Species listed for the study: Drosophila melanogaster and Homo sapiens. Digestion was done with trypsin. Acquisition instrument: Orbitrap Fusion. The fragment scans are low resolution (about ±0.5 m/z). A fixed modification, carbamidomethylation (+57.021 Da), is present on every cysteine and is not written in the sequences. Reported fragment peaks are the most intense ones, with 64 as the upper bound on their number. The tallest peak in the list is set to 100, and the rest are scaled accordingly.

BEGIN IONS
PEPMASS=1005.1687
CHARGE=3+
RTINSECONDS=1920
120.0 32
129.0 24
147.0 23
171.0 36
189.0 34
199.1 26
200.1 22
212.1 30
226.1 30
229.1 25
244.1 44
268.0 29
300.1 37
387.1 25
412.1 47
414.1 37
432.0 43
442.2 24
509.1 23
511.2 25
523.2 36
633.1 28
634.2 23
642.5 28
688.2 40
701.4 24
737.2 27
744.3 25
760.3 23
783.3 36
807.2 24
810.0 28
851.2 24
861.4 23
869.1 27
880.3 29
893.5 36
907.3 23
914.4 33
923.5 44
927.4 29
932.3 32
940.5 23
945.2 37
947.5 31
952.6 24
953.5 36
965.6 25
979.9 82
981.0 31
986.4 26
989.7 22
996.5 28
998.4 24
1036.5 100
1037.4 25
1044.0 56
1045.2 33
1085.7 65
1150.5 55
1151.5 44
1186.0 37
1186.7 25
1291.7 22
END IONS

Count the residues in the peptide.
Residue count: 26.

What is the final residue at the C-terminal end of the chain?
K, that is, lysine.

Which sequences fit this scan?
TSENPNAEVLLNLMNNTLIEDREQQK
Assignment confidence: 99%

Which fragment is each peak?
147.0 = y1; 688.2 = y5; 932.3 = y7; 523.2 = y8²⁺; 744.3 = y12²⁺; 810.0 = y13²⁺; 923.5 = y15²⁺; 979.9 = y16²⁺; 1036.5 = y17²⁺; 1085.7 = y18²⁺; 1186.0 = y20²⁺; 1291.7 = y22²⁺; 861.4 = y22³⁺; 189.0 = b2; 432.0 = b4; 129.0 = y1-H2O; 171.0 = b2-H2O; 300.1 = b3-H2O; 511.2 = b5-H2O; 869.1 = b16-H2O²⁺; 1150.5 = y19²⁺ or b11-H2O

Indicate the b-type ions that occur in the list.
b2 and b4.